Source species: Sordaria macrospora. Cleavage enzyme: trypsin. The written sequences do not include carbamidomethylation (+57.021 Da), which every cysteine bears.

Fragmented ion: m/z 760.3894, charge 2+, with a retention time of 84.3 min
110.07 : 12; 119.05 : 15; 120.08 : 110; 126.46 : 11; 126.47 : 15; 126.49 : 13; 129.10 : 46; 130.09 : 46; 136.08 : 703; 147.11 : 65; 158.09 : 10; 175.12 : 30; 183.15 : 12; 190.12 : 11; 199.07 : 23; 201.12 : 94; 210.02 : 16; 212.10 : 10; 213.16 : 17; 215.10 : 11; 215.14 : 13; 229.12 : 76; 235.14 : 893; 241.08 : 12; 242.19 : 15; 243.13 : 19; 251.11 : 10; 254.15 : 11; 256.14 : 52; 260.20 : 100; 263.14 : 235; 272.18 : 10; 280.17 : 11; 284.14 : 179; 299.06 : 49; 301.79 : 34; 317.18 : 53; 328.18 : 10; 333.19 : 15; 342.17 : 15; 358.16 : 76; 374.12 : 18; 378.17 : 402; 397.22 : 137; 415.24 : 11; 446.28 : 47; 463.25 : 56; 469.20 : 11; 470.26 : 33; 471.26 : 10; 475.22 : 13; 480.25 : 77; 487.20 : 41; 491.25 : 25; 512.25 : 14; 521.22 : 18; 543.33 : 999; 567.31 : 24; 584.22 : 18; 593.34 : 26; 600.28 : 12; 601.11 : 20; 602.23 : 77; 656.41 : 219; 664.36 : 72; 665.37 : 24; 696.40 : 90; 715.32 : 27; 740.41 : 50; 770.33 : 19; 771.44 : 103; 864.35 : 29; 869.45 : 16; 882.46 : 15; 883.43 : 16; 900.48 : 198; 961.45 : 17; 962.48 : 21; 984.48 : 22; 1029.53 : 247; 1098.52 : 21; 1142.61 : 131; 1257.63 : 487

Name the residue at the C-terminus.
Lysine (K)

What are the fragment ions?
543.33 (y(4)); 235.14 (a(2)); 136.08 (immonium Y); 1257.63 (y(10)); 378.17 (b(3)); 1029.53 (y(8)); 263.14 (b(2)); 656.41 (y(5)); 900.48 (y(7)); 284.14 (internal PW); 397.22 (internal IPW); 1142.61 (y(9)); 771.44 (y(6)); 260.20 (y(2)); 201.12 (internal DL-28); 229.12 (internal DL); 358.16 (internal DLE); 147.11 (y(1)); 463.25 (a(4)); 256.14 (internal PW-28); 446.28 (y(3)); 129.10 (y(1)-18); 130.09 (y(1)-17); 487.20 (internal DLEE); 864.35 (b(7)); 491.25 (b(4)); 243.13 (internal LE); 374.12 (internal EED); 242.19 (y(2)-18); 882.46 (y(7)-18); 512.25 (internal DIPW); 215.14 (internal LE-28); 215.10 (internal VD); 328.18 (internal VDL)

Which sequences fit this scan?
YVDLEEDIPWLK 99%

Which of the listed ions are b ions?
b2, b3, b4 and b7.

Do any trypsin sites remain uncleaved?
Missed cleavages: none.

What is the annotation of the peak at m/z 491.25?
That's b(4) at m/z 491.25, in other words the first 4 residues (YVDL), charge 1+.

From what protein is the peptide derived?
Uncharacterized protein (SMACR_01333, A0A8S8ZT85), residues 651 to 662.